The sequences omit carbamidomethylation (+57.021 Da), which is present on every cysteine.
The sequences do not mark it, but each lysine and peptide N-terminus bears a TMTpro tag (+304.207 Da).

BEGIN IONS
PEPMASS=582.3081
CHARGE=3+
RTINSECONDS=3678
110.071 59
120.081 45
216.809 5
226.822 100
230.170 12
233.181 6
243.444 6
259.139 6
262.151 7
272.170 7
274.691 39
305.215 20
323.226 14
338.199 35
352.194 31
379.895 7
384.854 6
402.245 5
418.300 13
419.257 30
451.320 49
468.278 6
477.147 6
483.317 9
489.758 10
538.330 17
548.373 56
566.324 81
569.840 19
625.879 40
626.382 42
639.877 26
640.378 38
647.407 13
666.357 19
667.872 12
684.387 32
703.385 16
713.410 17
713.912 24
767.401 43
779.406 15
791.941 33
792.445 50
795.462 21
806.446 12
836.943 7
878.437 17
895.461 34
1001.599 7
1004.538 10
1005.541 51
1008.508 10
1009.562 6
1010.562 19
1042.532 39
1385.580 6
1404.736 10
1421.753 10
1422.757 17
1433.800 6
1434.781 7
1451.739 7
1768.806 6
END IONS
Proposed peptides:
- NFHFQTGGYLTR (99%)
PTMs: only the fixed ones
Calculated monoisotopic mass: 1743.9017 Da
Intensity explained: 33%
Bond coverage: 6 of 11
Protein match: Ubiquinone/menaquinone biosynthesis protein (Bd2350, Q6MKN8)
Residues: 138-149
Species: Bdellovibrio bacteriovorus
Peak annotations: 110.07 [imm(H)], 120.08 [imm(F)], 259.14 [y2-NH3+], 305.22 [whole tag], 352.19 [b3++], 419.26 [b1+], 489.76 [b5++], 538.33 [a2+], 566.32 [b2+], 666.36 [y6+], 703.39 [b3+], 767.40 [y7+], 878.44 [y8-NH3+], 895.46 [y8+], 1042.53 [y9+], 1451.74 [b10-H2O+]

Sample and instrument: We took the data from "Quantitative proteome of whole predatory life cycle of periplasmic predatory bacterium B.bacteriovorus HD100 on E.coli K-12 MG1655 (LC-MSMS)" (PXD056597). Sample source (organism): Bdellovibrio bacteriovorus HD100. Sample conditions: strain: HD100 and K-12 MG1655; material: cell pellet; genotype: wild type; medium: Ca/HEPES buffer. Enzyme: trypsin. Data acquired on Orbitrap Fusion Lumos.